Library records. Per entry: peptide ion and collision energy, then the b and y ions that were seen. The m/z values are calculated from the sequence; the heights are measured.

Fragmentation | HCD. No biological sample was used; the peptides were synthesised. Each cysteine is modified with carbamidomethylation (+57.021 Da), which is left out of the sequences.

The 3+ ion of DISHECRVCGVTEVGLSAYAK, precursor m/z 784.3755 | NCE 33
147.113 51 <y1>
218.150 60 <y2>
229.118 35 <b2>
381.213 16 <y3>
539.282 33 <y5>
582.252 10 <b5>
607.756 15 <b10 2+>
657.290 28 <b11 2+>
707.814 16 <b12 2+>
709.388 43 <y7>
772.335 90 <b13 2+>
808.456 15 <y8>
821.869 39 <b14 2+>
850.380 100 <b15 2+>
885.437 46 <y16 2+>
906.922 24 <b16 2+>
949.959 34 <y17 2+>
1018.488 14 <y18 2+>
1038.547 30 <y10>
1062.004 39 <y19 2+>

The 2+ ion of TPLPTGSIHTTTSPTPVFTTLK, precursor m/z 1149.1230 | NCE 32
147.113 18 <y1>
199.108 32 <b2>
260.197 20 <y2>
312.192 29 <b3>
361.245 23 <y3>
409.245 7 <b4>
462.292 33 <y4>
567.314 4 <b6>
609.361 41 <y5>
647.836 5 <b13 2+>
654.346 9 <b7>
696.362 3 <b14 2+>
746.886 11 <b15 2+>
765.912 14 <y14 2+>
767.430 14 <b8>
795.412 13 <b16 2+>
805.482 55 <y7>
844.946 20 <b17 2+>
894.481 3 <y17 2+>
904.489 22 <b9>
906.529 3 <y8>
918.481 7 <b18 2+>
945.004 4 <y18 2+>
969.004 7 <b19 2+>
993.531 100 <y19 2+>
1003.582 49 <y9>
1005.536 14 <b10>
1050.073 17 <y20 2+>
1090.614 25 <y10>
1098.599 7 <y21 2+>
1106.584 6 <b11>
1191.662 18 <y11>
1207.632 8 <b12>
1292.710 27 <y12>
1294.664 23 <b13>
1391.717 4 <b14>
1393.757 35 <y13>
1492.764 23 <b15>
1530.816 42 <y14>
1643.900 8 <y15>
1688.885 9 <b17>
1787.954 3 <y17>
1835.954 5 <b18>
1986.054 8 <y19>

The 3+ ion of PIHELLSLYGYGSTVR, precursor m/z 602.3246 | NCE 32
175.119 10 <y1>
211.144 16 <b2>
341.680 5 <y6 2+>
348.203 6 <b3>
352.211 3 <b6 2+>
375.235 6 <y3>
395.727 5 <b7 2+>
451.722 3 <y8 2+>
462.267 13 <y4>
477.246 9 <b4>
519.289 72 <y5>
562.311 3 <b10 2+>
590.330 24 <b5>
682.352 26 <y6>
703.414 17 <b6>
739.373 100 <y7>
790.446 29 <b7>
902.437 32 <y8>
1015.521 3 <y9>
1123.615 8 <b10>

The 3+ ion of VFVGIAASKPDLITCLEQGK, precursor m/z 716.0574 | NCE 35
147.113 28 <y1>
204.134 24 <y2>
247.144 100 <b2>
332.193 33 <y3>
346.213 4 <b3>
403.234 15 <b4>
461.235 26 <y4>
574.320 18 <y5>
637.326 6 <y11 2+>
701.374 16 <y12 2+>
734.350 22 <y6>
780.409 8 <y14 2+>
815.927 20 <y15 2+>
835.398 41 <y7>
900.980 23 <y17 2+>
907.990 9 <b17 2+>
948.482 9 <y8>
950.514 14 <y18 2+>
1061.566 7 <y9>
1273.646 56 <y11>